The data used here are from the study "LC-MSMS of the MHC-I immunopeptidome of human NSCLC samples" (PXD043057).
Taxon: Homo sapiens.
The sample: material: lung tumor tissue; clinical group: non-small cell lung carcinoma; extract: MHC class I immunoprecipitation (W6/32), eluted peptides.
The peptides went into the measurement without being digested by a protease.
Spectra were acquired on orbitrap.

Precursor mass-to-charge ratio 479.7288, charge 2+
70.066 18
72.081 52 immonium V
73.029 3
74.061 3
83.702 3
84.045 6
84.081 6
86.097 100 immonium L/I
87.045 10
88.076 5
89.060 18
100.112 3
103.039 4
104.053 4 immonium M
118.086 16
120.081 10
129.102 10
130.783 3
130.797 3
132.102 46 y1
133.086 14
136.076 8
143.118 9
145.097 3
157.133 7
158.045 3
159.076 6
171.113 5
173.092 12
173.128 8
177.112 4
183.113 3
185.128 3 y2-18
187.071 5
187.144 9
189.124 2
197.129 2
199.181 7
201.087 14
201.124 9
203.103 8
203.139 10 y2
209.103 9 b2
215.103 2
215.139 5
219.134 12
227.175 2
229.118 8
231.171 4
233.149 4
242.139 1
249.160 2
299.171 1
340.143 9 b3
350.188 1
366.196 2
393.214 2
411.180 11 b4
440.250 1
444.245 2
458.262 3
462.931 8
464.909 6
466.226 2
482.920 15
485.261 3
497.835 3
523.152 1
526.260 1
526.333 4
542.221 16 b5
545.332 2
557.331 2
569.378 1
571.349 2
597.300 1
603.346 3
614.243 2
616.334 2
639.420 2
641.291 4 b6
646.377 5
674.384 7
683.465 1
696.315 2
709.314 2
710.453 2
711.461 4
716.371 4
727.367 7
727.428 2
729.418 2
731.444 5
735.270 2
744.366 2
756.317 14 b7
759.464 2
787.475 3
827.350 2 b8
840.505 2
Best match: AHMAMVDAL 99%
Chemical formula: C40H67N11O12S2 | Calculated monoisotopic mass: 957.4412 Da | Intensity explained: 40% | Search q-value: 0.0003 | Protein: Calmodulin-regulated spectrin-associated protein 1 (CAMSAP1, Q5T5Y3) | Residues: 143-151 | Taxon: Homo sapiens | Precursor neutral mass: 957.443 Da